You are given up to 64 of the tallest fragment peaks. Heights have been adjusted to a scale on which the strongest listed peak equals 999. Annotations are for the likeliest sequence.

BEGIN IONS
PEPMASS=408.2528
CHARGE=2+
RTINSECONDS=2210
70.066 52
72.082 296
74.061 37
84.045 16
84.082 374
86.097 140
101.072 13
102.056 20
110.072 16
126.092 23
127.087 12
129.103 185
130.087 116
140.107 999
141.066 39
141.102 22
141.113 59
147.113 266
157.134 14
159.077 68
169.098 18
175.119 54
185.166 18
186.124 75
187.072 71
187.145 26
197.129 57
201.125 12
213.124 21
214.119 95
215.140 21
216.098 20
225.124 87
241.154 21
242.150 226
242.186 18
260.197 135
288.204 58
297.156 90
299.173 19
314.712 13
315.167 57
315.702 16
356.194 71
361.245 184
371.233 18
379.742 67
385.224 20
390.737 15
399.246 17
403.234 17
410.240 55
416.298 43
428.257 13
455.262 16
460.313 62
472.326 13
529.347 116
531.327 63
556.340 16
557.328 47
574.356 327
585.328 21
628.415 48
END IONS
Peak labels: 147.11 -> y1 +K, 260.20 -> y2 +L, 361.25 -> y3 +T, 460.31 -> y4 +V, 574.36 -> y5 +N, 379.74 -> y6^2+ +K(prop), 242.15 -> b2 +GK(prop), 356.19 -> b3 +N, 455.26 -> b4 +V, 129.10 -> y1-H2O, 130.09 -> y1-NH3, 242.19 -> y2-H2O, 557.33 -> y5-NH3, 371.23 -> y6-NH3^2+, 225.12 -> b2-NH3, 399.25 -> p-H2O^2+, 297.16 -> int. NVT-H2O, 315.17 -> int. NVT, 72.08 -> imm. V, 74.06 -> imm. T, 84.08 -> imm. K-NH3, 86.10 -> imm. L/I
Suggested sequence: GK(prop)NVTLK (probable)
Formula: C36H66N10O11
Mass error: -0.3 ppm
Matched intensity: 54%
Cleavages seen: 6 of 6
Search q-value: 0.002
Precursor neutral mass: 814.491 Da

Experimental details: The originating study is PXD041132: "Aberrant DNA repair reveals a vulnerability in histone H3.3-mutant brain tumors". Material from Homo sapiens was analysed. Total extracts run on SDS-PAGE; histone and SNAP-H3.3 bands excised, propionylated, trypsin digested, C8 StageTip cleaned; C18 nanoLC 50-min gradient, Q Exactive HF DDA top10. Recorded for this sample: strain: U2OS; material: cells (histone gel bands from total extract). Proteins were proteolysed with trypsin. Setup: Q Exactive HF, HCD.